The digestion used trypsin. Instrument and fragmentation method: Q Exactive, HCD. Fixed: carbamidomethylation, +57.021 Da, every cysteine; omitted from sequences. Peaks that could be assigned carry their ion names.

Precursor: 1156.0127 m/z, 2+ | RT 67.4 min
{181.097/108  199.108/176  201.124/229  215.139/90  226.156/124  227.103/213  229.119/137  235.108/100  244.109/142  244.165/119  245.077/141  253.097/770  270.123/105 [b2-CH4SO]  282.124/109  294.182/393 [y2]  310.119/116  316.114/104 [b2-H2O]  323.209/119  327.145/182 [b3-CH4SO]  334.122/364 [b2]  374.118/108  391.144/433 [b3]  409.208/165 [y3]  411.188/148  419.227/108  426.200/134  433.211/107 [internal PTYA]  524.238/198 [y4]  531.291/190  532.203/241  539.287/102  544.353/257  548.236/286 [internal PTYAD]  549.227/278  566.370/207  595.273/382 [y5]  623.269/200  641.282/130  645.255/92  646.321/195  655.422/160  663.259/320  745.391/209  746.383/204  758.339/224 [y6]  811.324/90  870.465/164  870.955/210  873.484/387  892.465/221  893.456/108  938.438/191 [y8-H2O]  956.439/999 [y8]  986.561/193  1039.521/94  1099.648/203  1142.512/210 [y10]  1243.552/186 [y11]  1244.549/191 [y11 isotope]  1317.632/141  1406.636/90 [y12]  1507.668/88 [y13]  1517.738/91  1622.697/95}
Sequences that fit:
1. WM(ox)GWINTYTGEPTYADDFK - high, 98%
Calculated monoisotopic mass: 2309.9939 Da; Precursor mass error: +7.3 ppm; Share of listed intensity explained: 38%; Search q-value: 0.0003; Neutral mass: 2310.011 Da; Order not fixed by the main ion series: W1-M2, W4-N6, G10-E11, P12-T13, F18-K19